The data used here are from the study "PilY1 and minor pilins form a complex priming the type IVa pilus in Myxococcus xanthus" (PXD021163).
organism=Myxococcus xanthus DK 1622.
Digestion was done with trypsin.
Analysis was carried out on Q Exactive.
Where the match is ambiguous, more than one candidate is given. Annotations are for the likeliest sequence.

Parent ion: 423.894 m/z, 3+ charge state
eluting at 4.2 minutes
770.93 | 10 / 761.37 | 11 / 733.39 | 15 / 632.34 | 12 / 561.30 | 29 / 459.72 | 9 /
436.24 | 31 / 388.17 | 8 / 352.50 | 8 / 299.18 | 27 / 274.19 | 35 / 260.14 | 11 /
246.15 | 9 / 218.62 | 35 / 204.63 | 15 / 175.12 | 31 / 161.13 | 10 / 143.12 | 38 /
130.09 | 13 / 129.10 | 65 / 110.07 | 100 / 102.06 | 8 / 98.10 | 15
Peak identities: 175.12 is y1, 274.19 is y2, 561.30 is y5, 632.34 is y6, 733.39 is y7, 299.18 is b3, 436.24 is b4, 218.62 is b4^2, 260.14 is b5-H2O^2, 102.06 is E immonium, 110.07 is H immonium
Best hit: RAAHTTASAEVR - confident
Molecular formula: C51H88N20O18
Calculated mass: 1268.6585 Da
Intensity explained: 61%
Cleavages seen: 7 of 11
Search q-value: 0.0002
Protein match: Chromosome partition protein Smc (smc, Q1D2R5)
Taxon: Myxococcus xanthus
Neutral mass: 1268.660 Da
Stretches of unproven order: R1-A3, S8-E10